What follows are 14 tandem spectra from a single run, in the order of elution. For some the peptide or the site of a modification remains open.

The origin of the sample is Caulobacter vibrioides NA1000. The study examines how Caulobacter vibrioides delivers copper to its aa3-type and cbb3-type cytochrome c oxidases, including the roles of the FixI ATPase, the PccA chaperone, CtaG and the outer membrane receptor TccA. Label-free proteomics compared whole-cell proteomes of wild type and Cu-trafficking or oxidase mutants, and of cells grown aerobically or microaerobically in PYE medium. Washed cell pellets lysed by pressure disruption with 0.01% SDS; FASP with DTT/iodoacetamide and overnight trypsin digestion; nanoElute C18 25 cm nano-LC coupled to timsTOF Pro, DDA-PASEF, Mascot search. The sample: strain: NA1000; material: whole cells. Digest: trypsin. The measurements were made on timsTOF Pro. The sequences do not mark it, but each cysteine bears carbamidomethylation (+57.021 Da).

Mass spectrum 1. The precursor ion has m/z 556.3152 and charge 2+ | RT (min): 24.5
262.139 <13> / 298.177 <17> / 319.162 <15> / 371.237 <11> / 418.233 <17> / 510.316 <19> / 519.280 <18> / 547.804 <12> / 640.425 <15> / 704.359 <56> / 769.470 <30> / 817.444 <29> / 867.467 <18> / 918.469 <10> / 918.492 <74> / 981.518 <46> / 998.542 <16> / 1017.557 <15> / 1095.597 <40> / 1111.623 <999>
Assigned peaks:
y(3)+ 371.24
y(5)+ 640.43
y(6)+ 769.47
y(8)+ 998.54
y(4)-NH3+ 510.32
y(7)-NH3+ 867.47
y(8)-NH3+ 981.52
parent-NH3++ 547.80
parent+ 1111.62
Plausible peptides: {"INDEIRVPR": "90%"}
Molecular formula: C47H82N16O15
Error: +1.2 ppm
Observed mass: 1110.616 Da

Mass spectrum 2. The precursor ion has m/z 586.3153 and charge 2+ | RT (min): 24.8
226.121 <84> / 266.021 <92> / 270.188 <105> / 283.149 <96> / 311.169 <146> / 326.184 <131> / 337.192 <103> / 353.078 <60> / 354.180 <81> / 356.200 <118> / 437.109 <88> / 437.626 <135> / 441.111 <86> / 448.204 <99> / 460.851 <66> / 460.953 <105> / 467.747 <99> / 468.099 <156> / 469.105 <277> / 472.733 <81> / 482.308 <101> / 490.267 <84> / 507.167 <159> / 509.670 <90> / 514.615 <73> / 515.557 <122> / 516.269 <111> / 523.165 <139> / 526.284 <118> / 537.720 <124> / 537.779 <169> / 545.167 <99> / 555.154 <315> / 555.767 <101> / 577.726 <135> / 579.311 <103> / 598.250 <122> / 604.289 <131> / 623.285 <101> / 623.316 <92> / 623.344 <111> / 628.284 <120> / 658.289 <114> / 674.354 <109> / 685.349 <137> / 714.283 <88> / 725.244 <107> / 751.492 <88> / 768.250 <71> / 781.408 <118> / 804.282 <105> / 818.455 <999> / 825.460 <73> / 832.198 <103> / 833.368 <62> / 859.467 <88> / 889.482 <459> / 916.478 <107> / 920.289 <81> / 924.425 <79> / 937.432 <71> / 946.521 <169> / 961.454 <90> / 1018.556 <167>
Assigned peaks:
y(8)+ 818.46
y(9)+ 889.48
y(10)+ 946.52
b(3)+ 226.12
b(5)+ 354.18
b(9)-H2O+ 674.35
a(5)+ 326.18
Plausible peptides: {"GPAGAPVAAYAAR": "90%"}
Molecular formula: C52H82N16O15
Error: +1.3 ppm
Observed mass: 1170.616 Da

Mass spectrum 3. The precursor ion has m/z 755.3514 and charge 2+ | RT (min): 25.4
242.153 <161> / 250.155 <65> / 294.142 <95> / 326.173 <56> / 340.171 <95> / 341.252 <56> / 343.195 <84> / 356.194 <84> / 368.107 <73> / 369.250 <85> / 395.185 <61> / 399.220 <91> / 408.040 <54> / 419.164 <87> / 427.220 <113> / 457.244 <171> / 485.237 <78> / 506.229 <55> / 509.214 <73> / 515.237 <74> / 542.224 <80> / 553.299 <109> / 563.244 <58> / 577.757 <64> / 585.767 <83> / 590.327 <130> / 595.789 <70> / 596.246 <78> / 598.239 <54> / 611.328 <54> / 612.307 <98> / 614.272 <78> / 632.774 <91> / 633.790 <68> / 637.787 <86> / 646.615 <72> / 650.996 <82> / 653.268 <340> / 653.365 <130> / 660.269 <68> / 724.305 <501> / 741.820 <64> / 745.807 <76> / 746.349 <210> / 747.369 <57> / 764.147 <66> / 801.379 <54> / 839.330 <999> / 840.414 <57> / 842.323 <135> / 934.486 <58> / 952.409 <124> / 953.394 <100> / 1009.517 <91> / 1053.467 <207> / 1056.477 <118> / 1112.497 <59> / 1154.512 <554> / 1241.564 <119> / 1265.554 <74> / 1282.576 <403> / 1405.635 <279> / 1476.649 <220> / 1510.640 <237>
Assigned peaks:
y(4)+ 509.21
y(5)+ 596.25
y(6)+ 653.27
y(7)+ 724.31
y(8)+ 839.33
y(9)+ 952.41
y(10)+ 1053.47
y(11)+ 1154.51
y(11)++ 577.76
y(12)+ 1282.58
b(3)+ 356.19
b(4)+ 457.24
y(12)-NH3+ 1265.55
b(6)-H2O+ 653.37
b(8)-NH3+ 840.41
parent-H2O++ 746.35
Plausible peptides: {"NLQTTLDAGSCSSR": "99%"}
Molecular formula: C58H100N20O25S
Error: -0.4 ppm
Observed mass: 1508.688 Da

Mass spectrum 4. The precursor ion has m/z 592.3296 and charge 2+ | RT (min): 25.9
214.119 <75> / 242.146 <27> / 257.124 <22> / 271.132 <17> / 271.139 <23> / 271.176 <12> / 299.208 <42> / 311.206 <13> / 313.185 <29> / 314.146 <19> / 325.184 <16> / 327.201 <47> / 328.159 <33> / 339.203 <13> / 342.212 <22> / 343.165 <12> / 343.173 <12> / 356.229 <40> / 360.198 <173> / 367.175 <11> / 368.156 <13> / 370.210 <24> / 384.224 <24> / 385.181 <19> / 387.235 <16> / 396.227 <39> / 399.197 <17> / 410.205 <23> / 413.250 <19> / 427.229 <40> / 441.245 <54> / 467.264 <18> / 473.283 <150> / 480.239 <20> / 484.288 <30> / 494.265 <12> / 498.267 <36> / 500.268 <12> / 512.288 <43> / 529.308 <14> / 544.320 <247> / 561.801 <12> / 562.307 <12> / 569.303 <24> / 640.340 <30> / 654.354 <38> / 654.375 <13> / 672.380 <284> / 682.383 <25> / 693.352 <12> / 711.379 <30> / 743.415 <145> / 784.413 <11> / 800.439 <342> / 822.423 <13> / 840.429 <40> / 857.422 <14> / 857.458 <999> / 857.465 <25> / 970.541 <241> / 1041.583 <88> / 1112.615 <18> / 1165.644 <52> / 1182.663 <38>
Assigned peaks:
y(4)+ 360.20
y(5)+ 473.28
y(6)+ 544.32
y(7)+ 672.38
y(8)+ 743.42
y(9)+ 800.44
y(10)+ 857.46
y(11)+ 970.54
y(12)+ 1041.58
y(13)+ 1112.62
b(3)+ 214.12
b(4)+ 327.20
b(5)+ 384.22
b(6)+ 441.25
b(7)+ 512.29
b(8)+ 640.34
b(9)+ 711.38
y(4)-NH3+ 343.17
y(10)-NH3+ 840.43
a(4)+ 299.21
a(5)+ 356.23
a(6)+ 413.25
a(7)+ 484.29
int(GAQ) 257.12
int(AQA) 271.14
int(QAL) 313.19
int(GGAQ) 314.15
int(GAQA) 328.16
int(QALG) 370.21
Plausible peptides: {"AAALGGAQALGAGR": "50%", "AAAIGGAQALGAGR": "50%"}
Leucine and isoleucine cannot be told apart here.
Observed mass: 1182.645 Da

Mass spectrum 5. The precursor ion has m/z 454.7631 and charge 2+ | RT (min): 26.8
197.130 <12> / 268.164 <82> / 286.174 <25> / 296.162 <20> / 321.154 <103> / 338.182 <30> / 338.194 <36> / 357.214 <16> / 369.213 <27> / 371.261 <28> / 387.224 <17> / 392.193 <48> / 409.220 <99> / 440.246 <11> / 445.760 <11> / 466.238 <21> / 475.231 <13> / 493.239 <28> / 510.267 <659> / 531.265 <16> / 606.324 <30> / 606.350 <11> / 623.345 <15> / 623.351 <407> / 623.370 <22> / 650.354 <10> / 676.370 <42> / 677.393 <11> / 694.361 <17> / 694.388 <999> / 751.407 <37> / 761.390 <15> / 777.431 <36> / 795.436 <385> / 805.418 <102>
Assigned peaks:
y(2)+ 338.18
y(3)+ 409.22
y(4)+ 510.27
y(5)+ 623.35
y(6)+ 694.39
y(7)+ 795.44
b(3)+ 286.17
y(2)-NH3+ 321.15
y(3)-NH3+ 392.19
y(4)-NH3+ 493.24
y(5)-NH3+ 606.32
y(7)-H2O+ 777.43
b(2)-H2O+ 197.13
b(3)-H2O+ 268.16
parent-H2O++ 445.76
int(AITA) 357.21
int(TAIT) 387.22
Plausible peptides: {"LTAITAYR": "99%"}
Molecular formula: C41H69N11O12
Error: -1.2 ppm
Observed mass: 907.512 Da

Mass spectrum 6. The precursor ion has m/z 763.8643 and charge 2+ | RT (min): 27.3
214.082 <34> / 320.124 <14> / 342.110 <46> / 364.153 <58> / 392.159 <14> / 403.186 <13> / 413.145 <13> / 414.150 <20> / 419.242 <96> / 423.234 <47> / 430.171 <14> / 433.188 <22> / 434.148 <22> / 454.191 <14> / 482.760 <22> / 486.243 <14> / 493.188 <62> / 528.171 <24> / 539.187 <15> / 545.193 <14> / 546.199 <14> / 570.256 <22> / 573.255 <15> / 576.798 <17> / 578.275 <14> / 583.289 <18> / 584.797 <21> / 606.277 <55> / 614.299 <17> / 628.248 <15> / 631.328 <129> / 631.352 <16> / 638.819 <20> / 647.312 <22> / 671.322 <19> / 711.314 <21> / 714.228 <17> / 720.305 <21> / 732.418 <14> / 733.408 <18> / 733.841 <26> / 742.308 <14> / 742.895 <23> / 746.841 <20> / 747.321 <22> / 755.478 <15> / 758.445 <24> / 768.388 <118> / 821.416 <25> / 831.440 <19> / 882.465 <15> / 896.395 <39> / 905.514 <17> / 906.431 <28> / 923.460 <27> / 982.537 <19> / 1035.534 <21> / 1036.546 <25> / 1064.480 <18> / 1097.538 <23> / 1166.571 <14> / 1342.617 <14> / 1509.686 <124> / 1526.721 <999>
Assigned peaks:
y(3)+ 423.23
y(5)+ 631.33
y(6)+ 768.39
y(8)+ 982.54
y(9)+ 1097.54
y(10)++ 584.80
b(4)+ 430.17
b(5)+ 545.19
b(8)+ 896.40
y(5)-NH3+ 614.30
y(8)-H2O++ 482.76
b(6)-H2O+ 628.25
Plausible peptides: {"WGDADTLHAHFTR": "99%"}
Molecular formula: C68H95N21O20
Error: +5.1 ppm
Observed mass: 1525.714 Da
Further peaks fit a co-eluting peptide: AYEEITNCKPFR, charge 2, m/z 764.37; its peaks: y(3)+ 419.24, b(4)+ 493.19, b(5)+ 606.28, y(8)+ 1035.53

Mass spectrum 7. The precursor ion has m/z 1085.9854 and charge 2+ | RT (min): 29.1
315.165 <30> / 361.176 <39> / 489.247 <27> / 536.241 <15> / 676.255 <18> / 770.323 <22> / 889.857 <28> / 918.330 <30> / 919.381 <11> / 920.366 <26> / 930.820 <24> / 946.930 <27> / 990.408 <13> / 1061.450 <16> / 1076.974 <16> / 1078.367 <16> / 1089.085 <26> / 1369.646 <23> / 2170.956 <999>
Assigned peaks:
y(4)+ 489.25
y(18)++ 946.93
b(4)+ 536.24
b(9)+ 919.38
b(10)+ 990.41
b(11)+ 1061.45
parent-H2O++ 1076.97
parent+ 2170.96
Plausible peptides: {"YDKEGPGGDAAAYINCPMNK": "90%"}
Molecular formula: C92H139N25O32S2
Error: +4.7 ppm
Observed mass: 2169.956 Da

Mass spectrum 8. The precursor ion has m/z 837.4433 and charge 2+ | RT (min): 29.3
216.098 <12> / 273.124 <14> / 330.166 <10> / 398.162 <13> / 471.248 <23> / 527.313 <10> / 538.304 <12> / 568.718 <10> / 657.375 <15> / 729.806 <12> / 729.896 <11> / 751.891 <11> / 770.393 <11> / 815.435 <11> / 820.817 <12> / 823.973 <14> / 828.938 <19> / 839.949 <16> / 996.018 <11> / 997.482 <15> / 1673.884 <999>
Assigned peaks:
y(13)++ 729.90
b(2)+ 216.10
b(5)+ 471.25
b(8)+ 770.39
y(5)-NH3+ 657.38
parent-NH3++ 828.94
parent+ 1673.88
Plausible peptides: {"SQLAAEAVETETLRR": "60%"}
Observed mass: 1672.872 Da

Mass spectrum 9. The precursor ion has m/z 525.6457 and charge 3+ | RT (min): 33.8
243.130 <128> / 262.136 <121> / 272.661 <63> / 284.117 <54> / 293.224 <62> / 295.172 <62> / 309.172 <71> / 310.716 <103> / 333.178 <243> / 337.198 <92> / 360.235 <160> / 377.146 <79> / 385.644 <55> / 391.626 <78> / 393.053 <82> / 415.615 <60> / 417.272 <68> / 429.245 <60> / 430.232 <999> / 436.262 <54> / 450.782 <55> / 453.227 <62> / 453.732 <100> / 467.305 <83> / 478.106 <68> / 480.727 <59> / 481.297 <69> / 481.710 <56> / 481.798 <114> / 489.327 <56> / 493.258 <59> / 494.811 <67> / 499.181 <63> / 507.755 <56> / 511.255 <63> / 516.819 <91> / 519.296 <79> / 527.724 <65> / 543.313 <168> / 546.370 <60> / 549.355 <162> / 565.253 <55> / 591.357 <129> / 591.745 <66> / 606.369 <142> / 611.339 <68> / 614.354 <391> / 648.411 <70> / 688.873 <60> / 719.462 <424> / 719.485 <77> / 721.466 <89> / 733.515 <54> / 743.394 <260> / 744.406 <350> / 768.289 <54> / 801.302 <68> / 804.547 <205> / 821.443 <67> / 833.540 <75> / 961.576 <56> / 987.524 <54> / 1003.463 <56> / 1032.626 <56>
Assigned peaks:
y(2)+ 262.14
y(3)+ 333.18
y(4)+ 430.23
y(5)+ 543.31
y(6)+ 614.35
y(7)+ 743.39
b(5)+ 549.36
b(6)+ 648.41
b(7)+ 719.46
b(7)++ 360.24
b(9)+ 961.58
b(9)++ 481.30
b(10)+ 1032.63
b(10)++ 516.82
Plausible peptides: {"LKLHGVALEALPADK": "99%"}
Molecular formula: C72H123N19O20
Error: -2.5 ppm
Observed mass: 1573.915 Da

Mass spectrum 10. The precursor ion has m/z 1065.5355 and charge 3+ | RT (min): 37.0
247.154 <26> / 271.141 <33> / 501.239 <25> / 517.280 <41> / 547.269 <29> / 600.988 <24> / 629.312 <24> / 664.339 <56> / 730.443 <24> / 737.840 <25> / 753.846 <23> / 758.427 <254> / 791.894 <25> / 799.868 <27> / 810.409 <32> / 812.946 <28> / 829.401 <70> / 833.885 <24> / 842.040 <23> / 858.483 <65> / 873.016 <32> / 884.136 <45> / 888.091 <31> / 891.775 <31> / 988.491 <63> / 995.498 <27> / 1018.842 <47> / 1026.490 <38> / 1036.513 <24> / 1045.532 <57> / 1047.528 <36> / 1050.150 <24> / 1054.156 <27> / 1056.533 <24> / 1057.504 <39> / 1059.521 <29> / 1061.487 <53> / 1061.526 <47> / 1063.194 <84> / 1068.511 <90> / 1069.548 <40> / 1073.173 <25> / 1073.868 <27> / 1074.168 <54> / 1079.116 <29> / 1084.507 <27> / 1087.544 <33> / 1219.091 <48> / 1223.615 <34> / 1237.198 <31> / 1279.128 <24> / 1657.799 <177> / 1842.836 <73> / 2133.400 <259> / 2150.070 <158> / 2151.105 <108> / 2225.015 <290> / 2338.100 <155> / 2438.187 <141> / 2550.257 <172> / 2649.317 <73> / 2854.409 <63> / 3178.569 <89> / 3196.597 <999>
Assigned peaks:
y(5)+ 517.28
y(11)+ 1045.53
y(14)++ 664.34
y(22)+ 2225.02
y(23)+ 2338.10
y(24)++ 1219.09
y(25)+ 2550.26
y(26)+ 2649.32
b(8)+ 758.43
b(21)+ 2150.07
parent-H2O+++ 1059.52
int(AAQ) 271.14
Plausible peptides: {"AAAQGFVLVINNRPDGEDPGQPSSASVEAAAR": "90%"}
Molecular formula: C135H216N42O48
Error: +3.0 ppm
Observed mass: 3193.585 Da

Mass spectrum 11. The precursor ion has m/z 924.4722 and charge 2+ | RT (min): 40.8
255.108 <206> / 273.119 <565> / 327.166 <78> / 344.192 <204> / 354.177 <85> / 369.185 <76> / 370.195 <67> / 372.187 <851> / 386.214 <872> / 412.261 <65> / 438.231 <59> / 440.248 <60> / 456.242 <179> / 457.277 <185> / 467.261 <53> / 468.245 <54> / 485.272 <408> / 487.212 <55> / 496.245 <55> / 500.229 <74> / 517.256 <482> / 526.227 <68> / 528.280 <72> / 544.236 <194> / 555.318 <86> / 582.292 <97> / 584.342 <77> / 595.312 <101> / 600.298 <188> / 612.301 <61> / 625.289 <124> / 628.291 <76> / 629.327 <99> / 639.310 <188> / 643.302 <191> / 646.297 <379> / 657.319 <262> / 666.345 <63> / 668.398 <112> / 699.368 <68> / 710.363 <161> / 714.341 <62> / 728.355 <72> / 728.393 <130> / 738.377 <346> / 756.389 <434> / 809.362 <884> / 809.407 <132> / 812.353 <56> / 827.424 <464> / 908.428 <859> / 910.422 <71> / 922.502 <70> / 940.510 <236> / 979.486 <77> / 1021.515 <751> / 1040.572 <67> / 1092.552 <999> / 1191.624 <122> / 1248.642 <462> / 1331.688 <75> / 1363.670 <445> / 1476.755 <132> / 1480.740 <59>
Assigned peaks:
y(4)+ 386.21
y(5)+ 517.26
y(6)+ 646.30
y(7)+ 809.36
y(8)+ 908.43
y(9)+ 1021.52
y(10)+ 1092.55
y(11)+ 1191.62
y(12)+ 1248.64
y(13)+ 1363.67
y(14)+ 1476.76
b(3)+ 273.12
b(4)+ 372.19
b(5)+ 485.27
b(6)+ 600.30
b(7)+ 657.32
b(8)+ 756.39
b(9)+ 827.42
b(10)+ 940.51
b(13)+ 1331.69
y(4)-NH3+ 369.19
y(5)-NH3+ 500.23
y(6)-H2O+ 628.29
b(3)-H2O+ 255.11
b(4)-H2O+ 354.18
b(5)-H2O+ 467.26
b(5)-NH3+ 468.25
b(6)-H2O+ 582.29
b(7)-H2O+ 639.31
b(8)-H2O+ 738.38
b(10)-H2O+ 922.50
a(4)+ 344.19
a(5)+ 457.28
a(7)+ 629.33
a(8)+ 728.39
int(QVID) 456.24
Plausible peptides: {"GSQVIDGVAIVYEMPGGR": "99%"}
Molecular formula: C80H130N22O26S
Error: +2.8 ppm
Observed mass: 1846.930 Da

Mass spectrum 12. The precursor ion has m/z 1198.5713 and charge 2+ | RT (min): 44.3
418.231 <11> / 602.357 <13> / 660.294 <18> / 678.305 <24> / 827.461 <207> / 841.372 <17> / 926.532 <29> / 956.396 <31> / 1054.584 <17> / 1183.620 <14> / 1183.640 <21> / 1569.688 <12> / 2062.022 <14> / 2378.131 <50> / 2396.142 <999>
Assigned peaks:
y(4)+ 418.23
y(6)+ 602.36
y(9)+ 827.46
y(10)+ 926.53
y(11)+ 1054.58
y(12)+ 1183.64
b(7)+ 678.31
b(8)+ 841.37
b(9)+ 956.40
b(14)+ 1569.69
b(7)-H2O+ 660.29
parent+ 2396.14
Plausible peptides: {"YGDAGTIYDAWEQVPGAALAEAK": "90%"}
Molecular formula: C108H158N26O36
Error: -2.2 ppm
Observed mass: 2395.128 Da

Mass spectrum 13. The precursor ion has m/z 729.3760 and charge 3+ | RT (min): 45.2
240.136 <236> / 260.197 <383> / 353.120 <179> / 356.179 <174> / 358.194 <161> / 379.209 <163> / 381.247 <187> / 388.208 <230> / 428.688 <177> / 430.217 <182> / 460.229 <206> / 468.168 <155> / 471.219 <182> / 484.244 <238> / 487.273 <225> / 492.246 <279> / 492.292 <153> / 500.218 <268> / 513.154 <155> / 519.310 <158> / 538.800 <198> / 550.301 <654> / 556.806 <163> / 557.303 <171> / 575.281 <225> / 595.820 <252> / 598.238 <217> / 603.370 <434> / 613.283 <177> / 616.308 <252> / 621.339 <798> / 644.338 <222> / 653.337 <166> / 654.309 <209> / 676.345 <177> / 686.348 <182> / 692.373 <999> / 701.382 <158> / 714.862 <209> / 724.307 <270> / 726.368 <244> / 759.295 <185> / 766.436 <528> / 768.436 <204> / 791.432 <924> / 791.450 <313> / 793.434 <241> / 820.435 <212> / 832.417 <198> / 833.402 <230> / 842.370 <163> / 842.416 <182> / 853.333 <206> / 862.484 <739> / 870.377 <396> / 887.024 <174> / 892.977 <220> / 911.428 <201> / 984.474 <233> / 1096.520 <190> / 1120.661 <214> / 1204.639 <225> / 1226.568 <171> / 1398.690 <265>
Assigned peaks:
y(4)+ 550.30
y(5)+ 621.34
y(6)+ 692.37
y(7)+ 791.43
y(8)+ 862.48
y(11)+ 1204.64
b(9)+ 726.37
b(11)+ 911.43
b(13)+ 1096.52
int(APA) 240.14
Plausible peptides: {"LGGGAPAAMNAANEVAVAAFLDR": "90%"}
Molecular formula: C94H152N28O30S
Error: +5.1 ppm
Observed mass: 2185.106 Da

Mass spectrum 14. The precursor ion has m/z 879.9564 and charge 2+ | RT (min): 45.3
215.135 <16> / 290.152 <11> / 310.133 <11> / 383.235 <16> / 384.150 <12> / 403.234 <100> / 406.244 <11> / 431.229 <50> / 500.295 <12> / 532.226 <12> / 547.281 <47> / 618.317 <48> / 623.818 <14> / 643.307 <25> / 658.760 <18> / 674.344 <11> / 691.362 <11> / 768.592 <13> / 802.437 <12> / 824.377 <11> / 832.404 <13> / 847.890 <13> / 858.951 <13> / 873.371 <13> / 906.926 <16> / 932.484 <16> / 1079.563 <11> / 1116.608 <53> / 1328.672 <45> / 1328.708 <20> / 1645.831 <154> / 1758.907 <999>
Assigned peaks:
y(6)+ 674.34
y(10)+ 1116.61
y(12)+ 1328.67
y(15)+ 1645.83
b(4)+ 431.23
b(6)+ 643.31
a(4)+ 403.23
parent+ 1758.91
Plausible peptides: {"LPGYPDPVVFLAAEDR": "90%"}
Molecular formula: C82H123N19O24
Error: -0.3 ppm
Observed mass: 1757.898 Da